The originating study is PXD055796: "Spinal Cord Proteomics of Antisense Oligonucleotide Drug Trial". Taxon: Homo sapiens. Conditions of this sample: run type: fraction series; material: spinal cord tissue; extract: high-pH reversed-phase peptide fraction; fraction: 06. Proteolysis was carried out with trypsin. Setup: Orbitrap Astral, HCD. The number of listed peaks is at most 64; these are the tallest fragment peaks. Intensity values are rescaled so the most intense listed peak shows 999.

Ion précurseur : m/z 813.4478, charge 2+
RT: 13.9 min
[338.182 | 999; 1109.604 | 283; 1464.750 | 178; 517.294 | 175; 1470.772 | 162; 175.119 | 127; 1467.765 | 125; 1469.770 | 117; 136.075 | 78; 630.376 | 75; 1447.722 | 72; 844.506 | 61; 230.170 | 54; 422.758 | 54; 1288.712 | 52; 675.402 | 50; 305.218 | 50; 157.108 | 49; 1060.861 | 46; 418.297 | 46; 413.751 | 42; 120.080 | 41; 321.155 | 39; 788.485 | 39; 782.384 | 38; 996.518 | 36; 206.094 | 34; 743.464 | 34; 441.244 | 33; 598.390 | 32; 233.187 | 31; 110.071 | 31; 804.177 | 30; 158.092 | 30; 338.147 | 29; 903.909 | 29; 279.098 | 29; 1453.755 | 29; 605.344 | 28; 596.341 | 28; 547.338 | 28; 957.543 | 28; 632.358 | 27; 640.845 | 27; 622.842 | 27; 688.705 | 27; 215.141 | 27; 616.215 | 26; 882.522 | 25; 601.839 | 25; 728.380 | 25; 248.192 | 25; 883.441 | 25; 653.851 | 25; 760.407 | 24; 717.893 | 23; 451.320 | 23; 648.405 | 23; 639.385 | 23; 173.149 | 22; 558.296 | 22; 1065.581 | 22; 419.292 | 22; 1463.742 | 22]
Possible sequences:
* (tmtpro)-PDLLTMVVDYR (prob. 99%)
PTMs: a TMTpro tag on the N-terminus
Protein: Astrocytic phosphoprotein PEA-15 (PEA15, Q15121)
Residues: 73-83
Precursor neutral mass: 1624.881 Da
Ions assigned: 175.12 y1 | 338.18 y2 | 782.38 y6 | 883.44 y7 | 996.52 y8 | 1109.60 y9 | 517.29 b2 | 630.38 b3 | 743.46 b4 | 844.51 b5 | 1288.71 b9 | 157.11 y1-H2O | 158.09 y1-NH3 | 321.16 y2-NH3 | 957.54 b6-H2O | 215.14 internal-LT | 279.10 internal-DY | 136.08 Imm-Y